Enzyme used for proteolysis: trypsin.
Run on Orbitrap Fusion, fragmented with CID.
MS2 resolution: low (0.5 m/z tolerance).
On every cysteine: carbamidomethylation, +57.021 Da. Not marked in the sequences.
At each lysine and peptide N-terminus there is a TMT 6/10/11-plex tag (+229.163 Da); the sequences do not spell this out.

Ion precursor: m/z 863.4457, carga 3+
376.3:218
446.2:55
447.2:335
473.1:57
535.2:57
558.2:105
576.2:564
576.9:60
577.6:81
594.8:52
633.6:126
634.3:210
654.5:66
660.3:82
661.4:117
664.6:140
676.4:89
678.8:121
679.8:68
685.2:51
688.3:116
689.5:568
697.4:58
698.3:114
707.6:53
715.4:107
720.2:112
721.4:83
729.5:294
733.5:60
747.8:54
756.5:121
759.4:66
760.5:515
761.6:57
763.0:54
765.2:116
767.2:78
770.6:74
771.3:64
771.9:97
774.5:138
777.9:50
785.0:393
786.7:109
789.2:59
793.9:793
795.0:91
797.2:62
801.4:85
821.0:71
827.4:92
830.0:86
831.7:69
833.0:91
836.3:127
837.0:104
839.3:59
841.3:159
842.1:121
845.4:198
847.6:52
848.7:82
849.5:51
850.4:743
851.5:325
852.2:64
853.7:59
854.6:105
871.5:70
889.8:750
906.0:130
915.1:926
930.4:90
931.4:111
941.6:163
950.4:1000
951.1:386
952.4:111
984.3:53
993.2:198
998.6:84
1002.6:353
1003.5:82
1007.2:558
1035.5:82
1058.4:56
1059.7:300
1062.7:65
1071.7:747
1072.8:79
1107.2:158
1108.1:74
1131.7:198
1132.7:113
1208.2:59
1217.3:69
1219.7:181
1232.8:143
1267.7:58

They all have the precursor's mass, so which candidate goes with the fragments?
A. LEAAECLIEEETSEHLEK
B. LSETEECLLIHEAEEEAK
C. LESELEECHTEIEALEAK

C, that is, LESELEECHTEIEALEAK.

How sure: 0.99
Fragment ions:
376.3 y1
447.2 y2
576.2 y3
689.5 y4
760.5 y5
889.8 y6
1002.6 y7
1131.7 y8
1232.8 y9
830.0 y12^2
951.1 y14^2
688.3 b4
801.4 b5
930.4 b6
1219.7 b8
678.8 b9^2
729.5 b10^2
793.9 b11^2
850.4 b12^2
915.1 b13^2
950.4 b14^2
1007.2 b15^2
1071.7 b16^2
1107.2 b17^2
871.5 y6-H2O
785.0 b11-H2O^2
906.0 b13-H2O^2
941.6 b14-H2O^2
761.6 y5 isotope
1003.5 y7 isotope
1132.7 y8 isotope